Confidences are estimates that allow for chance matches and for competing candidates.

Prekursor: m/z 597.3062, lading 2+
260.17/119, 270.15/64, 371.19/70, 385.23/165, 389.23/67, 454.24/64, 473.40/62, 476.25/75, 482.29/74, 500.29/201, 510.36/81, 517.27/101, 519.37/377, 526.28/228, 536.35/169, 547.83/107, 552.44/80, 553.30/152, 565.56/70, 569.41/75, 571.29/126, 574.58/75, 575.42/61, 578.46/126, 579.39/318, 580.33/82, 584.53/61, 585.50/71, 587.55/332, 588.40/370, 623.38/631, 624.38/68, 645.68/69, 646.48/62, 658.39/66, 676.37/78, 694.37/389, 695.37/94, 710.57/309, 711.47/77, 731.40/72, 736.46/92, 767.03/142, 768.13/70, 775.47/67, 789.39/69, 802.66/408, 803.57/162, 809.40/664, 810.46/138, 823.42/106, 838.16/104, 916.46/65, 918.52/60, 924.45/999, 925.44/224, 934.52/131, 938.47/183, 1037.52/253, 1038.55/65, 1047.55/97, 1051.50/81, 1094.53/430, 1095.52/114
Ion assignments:
ion	m/z
y2	260.17
b3	270.15
y3-H2O	371.19
b4	385.23
y3	389.23
b5-H2O	482.29
b5	500.29
y9-H2O++	510.36
y9++	519.37
y4	536.35
y10++	547.83
b6-H2O	553.30
b6	571.29
p-H2O++	588.40
y5	623.38
y5 iso1	624.38
b7	658.39
y6-H2O	676.37
y6	694.37
y6 iso1	695.37
y7	809.40
y7 iso1	810.46
b9-H2O	916.46
y8	924.45
y8 iso1	925.44
b9	934.52
y9	1037.52
y9 iso1	1038.55
b10	1047.55
y10	1094.53
y10 iso1	1095.52
Call: VGLDDASFEIK (high)
Modifications: none | Chemical formula: C53H84N12O19 | Monoisotopic mass: 1192.5976 Da | Error: +0.2 ppm | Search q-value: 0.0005 | Observed mass: 1192.598 Da | Stretches of unproven order: none

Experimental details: Digestion enzyme: trypsin. Instrument and fragmentation method: LTQ Orbitrap Velos, CID. Fragment m/z values are accurate only to about 0.5.